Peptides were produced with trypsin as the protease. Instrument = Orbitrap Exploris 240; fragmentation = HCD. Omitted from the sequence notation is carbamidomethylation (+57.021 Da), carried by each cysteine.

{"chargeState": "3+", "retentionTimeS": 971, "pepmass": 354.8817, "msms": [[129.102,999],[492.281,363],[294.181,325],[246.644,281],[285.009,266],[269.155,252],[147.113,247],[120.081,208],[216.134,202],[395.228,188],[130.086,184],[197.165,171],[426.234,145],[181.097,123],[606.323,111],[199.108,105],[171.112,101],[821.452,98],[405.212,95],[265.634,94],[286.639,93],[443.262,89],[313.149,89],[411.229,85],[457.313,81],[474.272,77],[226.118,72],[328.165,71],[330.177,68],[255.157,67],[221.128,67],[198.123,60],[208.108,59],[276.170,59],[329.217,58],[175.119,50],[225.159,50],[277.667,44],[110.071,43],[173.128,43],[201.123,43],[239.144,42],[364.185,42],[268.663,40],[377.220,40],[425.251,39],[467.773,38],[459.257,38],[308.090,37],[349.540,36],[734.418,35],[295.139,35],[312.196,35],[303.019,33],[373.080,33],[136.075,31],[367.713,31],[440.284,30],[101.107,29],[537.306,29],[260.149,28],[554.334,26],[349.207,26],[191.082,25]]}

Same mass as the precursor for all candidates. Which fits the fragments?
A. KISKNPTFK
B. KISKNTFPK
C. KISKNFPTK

A; KISKNPTFK. Matches among the b and y ions: 13 for A, 11 for B and 11 for C.

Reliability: 99%
Fragment ions: 129.10 = y(1)-H2O+; 492.28 = y(4)+; 294.18 = y(2)+; 246.64 = y(4)++; 147.11 = y(1)+; 120.08 = F immonium; 216.13 = internal SK; 395.23 = y(3)+; 130.09 = y(1)-NH3+; 181.10 = internal PT-H2O; 606.32 = y(5)+; 199.11 = internal PT; 171.11 = internal PT-CO; 821.45 = y(7)+; 443.26 = internal ISKN; 313.15 = internal NPT; 411.23 = y(7)++; 457.31 = b(4)+; 474.27 = y(4)-H2O+; 330.18 = internal SKN; 198.12 = internal SK-H2O; 276.17 = y(2)-H2O+; 329.22 = b(3)+; 225.16 = b(2)-NH3+; 277.67 = b(5)-NH3++; 173.13 = internal IS-CO; 201.12 = internal IS; 377.22 = y(3)-H2O+; 467.77 = y(8)++; 459.26 = y(8)-NH3++; 734.42 = y(6)+; 295.14 = internal NPT-H2O; 367.71 = y(6)++; 440.28 = b(4)-NH3+; 101.11 = a(1)+; 554.33 = b(5)-NH3+; 349.21 = precursor-NH3+++